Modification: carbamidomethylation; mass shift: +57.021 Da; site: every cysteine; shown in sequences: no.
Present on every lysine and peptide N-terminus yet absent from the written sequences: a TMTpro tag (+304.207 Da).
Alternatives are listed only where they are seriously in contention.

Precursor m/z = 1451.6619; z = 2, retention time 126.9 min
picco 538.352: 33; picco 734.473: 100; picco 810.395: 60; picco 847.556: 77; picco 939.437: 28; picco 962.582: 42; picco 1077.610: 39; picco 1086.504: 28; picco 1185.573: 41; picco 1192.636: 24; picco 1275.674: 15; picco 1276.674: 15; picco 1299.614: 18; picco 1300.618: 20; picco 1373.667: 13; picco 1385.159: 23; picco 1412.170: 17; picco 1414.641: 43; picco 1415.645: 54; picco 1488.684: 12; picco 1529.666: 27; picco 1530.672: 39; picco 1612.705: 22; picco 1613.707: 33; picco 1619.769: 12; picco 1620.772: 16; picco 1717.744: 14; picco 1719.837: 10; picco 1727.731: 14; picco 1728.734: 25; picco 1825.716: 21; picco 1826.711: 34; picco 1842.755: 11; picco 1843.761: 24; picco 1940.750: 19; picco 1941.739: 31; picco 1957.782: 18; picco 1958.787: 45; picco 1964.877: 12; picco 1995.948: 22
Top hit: GGEFDEFVNDDT(ph)DDDLPVSK
Certainty: confident
PTMs: phosphorylation on T12 | Chemical formula: C110[13C]14H187N24[15N]4O49P | Calculated monoisotopic mass: 2901.3090 Da | Error: +0.1 ppm | Bonds covered: 13 of 19 | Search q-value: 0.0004 | Protein: RNA polymerase-associated protein CTR9 homolog (Ctr9, Q62018) | Protein positions: 914-933 | Stretches of unproven order: G1-D5, P17-V18, S19-K20
Fragment ions:
734.473 → y4
847.556 → y5
810.395 → b5
1415.645 → b10 isotope
1414.641 → b10
962.582 → y6
1185.573 → b8
1077.610 → y7
1530.672 → b11 isotope
1826.711 → b13 isotope
1613.707 → b12-H3PO4 isotope
538.352 → y2
1941.739 → b14 isotope
1086.504 → b7
939.437 → b6
1529.666 → b11
1728.734 → b13-H3PO4 isotope
1192.636 → y8
1612.705 → b12-H3PO4
1825.716 → b13
1300.618 → b9 isotope
1940.750 → b14
1957.782 → b15-H3PO4
1299.614 → b9
1620.772 → y12-H3PO4 isotope
1276.674 → y9-H3PO4 isotope
1275.674 → y9-H3PO4
1727.731 → b13-H3PO4
1717.744 → y12
1619.769 → y12-H3PO4
1488.684 → y10
1842.755 → b14-H3PO4

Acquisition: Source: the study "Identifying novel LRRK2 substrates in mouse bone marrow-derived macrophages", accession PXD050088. Organism: Mus musculus. Conditions of this sample: material: bone marrow-derived macrophages. The proteins had been digested by trypsin. Tandem mass spectra were obtained on Orbitrap Eclipse by means of CID fragmentation.